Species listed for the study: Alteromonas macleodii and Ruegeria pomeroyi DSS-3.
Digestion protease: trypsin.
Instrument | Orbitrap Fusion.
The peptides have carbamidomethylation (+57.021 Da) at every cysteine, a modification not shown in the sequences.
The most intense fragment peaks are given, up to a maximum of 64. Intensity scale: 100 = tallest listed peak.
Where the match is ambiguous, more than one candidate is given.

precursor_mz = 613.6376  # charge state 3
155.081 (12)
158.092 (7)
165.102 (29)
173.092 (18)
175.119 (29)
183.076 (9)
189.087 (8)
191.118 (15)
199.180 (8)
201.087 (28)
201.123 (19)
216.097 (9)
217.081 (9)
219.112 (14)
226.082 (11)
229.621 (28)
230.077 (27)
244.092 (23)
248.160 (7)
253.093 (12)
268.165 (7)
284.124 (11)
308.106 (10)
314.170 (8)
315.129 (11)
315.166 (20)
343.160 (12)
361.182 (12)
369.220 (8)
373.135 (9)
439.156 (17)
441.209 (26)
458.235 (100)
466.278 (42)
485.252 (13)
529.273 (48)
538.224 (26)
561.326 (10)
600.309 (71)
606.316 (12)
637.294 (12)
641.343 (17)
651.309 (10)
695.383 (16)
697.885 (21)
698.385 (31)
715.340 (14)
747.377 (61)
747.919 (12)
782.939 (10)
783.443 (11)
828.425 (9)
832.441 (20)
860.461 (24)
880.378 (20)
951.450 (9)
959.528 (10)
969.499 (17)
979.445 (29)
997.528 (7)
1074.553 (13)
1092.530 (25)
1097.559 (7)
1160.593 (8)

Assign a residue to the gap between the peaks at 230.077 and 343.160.
The gap comes to 113.083. The residue that fits is leucine or isoleucine (L/I), residue mass 113.084.

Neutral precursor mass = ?
1837.891 Da [(m/z − 1.00728) × 3].

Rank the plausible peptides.
* GGDIVGEHDVLFAAPGER (confidence 0.99)

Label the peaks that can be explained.
y1 at 175.119 | y3 at 361.182 | y4 at 458.235 | y4 2+ at 229.621 | y5 at 529.273 | y6 at 600.309 | y7 at 747.377 | y8 at 860.461 | y9 at 959.528 | y10 at 1074.553 | y11 2+ at 606.316 | b3 at 230.077 | b4 at 343.160 | b9 at 880.378 | b10 at 979.445 | b11 at 1092.530 | y1-NH3 at 158.092 | y4-NH3 at 441.209 | a4 at 315.166 | a10 at 951.450 | PG internal at 155.081 | FA-CO internal at 191.118 | FA internal at 219.112 | HD internal at 253.093 | PGE internal at 284.124 | GEHD internal at 439.156
Probably co-isolated: FCNEEYDALHAELTK/3 at m/z 613.94, with y2 at 248.160 | b2 at 308.106 | y5 at 561.326 | y6 at 698.385 | y9 at 997.528 | y10 at 1160.593